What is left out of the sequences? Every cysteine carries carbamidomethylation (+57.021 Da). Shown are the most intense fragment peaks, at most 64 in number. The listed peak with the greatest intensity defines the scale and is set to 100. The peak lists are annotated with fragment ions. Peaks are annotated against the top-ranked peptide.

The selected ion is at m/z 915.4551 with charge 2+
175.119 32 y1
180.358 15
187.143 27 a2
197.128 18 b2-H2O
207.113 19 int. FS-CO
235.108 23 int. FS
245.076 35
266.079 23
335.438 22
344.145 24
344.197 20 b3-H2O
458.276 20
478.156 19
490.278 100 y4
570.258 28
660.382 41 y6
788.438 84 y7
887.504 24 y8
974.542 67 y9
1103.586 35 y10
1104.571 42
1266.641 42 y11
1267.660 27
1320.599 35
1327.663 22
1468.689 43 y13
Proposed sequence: ITFSDYESVQGLPAFR
Est. probability: 99%
Next best: none found
PTMs: none | Molecular formula: C84H124N20O26 | Calculated mass: 1828.8996 Da | Precursor mass error: -2.1 ppm | Backbone bonds with an ion: 9 of 15 | Protein match: Lysosome membrane protein 2 (SCARB2, Q14108) | Protein's organism: Homo sapiens | Precursor neutral mass: 1828.896 Da | Peptide ends: one end was not made by the enzyme

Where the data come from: Material from Homo sapiens was analysed. Proteins were proteolysed with trypsin. Run on Orbitrap Fusion Lumos.